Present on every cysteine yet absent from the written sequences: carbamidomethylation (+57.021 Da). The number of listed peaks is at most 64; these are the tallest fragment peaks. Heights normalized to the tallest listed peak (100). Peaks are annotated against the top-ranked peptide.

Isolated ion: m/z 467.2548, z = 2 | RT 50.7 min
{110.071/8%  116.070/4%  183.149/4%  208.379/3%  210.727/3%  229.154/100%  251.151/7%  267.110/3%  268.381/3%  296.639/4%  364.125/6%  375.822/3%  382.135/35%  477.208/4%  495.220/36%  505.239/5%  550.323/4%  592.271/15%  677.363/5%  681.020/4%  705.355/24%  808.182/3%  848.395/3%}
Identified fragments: 229.154 y(2) | 705.355 b(6) | 677.363 a(6) | 116.070 y(1)
ID: YLTNNVLP 0.30; something else 0.70
Measured neutral mass: 932.495 Da

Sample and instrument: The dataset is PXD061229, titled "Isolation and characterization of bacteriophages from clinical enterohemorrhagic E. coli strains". The sample: organism: Escherichia phage; strain: phi419; material: CsCl-purified phage particles; shiga toxin gene: stx2a present. The digest was prepared with trypsin. Fragmentation by HCD; spectra measured on Orbitrap Fusion Lumos.